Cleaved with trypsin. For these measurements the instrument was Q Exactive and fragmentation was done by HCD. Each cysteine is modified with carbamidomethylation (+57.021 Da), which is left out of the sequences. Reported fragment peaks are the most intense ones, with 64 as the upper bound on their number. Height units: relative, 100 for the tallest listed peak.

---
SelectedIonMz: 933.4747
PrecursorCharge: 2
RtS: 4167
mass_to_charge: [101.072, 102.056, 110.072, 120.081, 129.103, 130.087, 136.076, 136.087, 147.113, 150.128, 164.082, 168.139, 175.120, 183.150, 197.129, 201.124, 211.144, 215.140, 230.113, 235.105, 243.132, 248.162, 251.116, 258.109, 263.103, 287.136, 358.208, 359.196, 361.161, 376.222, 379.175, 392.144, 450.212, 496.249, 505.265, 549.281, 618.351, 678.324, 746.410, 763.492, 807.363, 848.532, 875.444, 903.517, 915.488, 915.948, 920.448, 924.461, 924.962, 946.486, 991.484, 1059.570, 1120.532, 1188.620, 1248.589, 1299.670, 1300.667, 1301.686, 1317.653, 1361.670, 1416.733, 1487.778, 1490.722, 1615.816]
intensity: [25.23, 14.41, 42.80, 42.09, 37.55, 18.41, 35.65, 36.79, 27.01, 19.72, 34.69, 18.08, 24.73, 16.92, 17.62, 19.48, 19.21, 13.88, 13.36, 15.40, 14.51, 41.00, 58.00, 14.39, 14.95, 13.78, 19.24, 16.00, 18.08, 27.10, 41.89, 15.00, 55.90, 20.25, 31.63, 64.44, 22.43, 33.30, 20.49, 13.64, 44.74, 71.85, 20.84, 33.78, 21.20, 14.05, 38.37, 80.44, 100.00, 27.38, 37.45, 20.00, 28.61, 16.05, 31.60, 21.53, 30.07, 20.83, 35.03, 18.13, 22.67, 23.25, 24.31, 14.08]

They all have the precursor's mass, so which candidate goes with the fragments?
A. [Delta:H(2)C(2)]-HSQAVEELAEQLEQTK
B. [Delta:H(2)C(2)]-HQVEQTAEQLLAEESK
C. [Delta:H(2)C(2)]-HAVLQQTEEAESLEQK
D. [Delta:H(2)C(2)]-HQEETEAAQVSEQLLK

A
Ion types: b and y; matched: 28 for A, 2 for B, 2 for C and 2 for D.

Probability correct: 0.85
Labelled peaks: {"Q immonium": 101.07, "E immonium": 102.06, "H immonium": 110.07, "y1-H2O": 129.10, "y1-NH3": 130.09, "a1": 136.09, "y1": 147.11, "b1": 164.08, "int. QT": 230.11, "y2": 248.16, "b2": 251.12, "int. EQ": 258.11, "int. SQA": 287.14, "y3-H2O": 358.21, "y3-NH3": 359.20, "b3-H2O": 361.16, "y3": 376.22, "b3": 379.18, "b4": 450.21, "b9++": 496.25, "y4": 505.27, "b5": 549.28, "y5": 618.35, "b6": 678.32, "y6": 746.41, "b7": 807.36, "y7": 875.44, "b8": 920.45, "precursor-H2O++": 924.46, "precursor-NH3++": 924.96, "y8": 946.49, "b9": 991.48, "y9": 1059.57, "b10": 1120.53, "y10": 1188.62, "b11": 1248.59, "y11": 1317.65, "b12": 1361.67, "y12": 1416.73, "y13": 1487.78, "b13": 1490.72, "y14": 1615.82}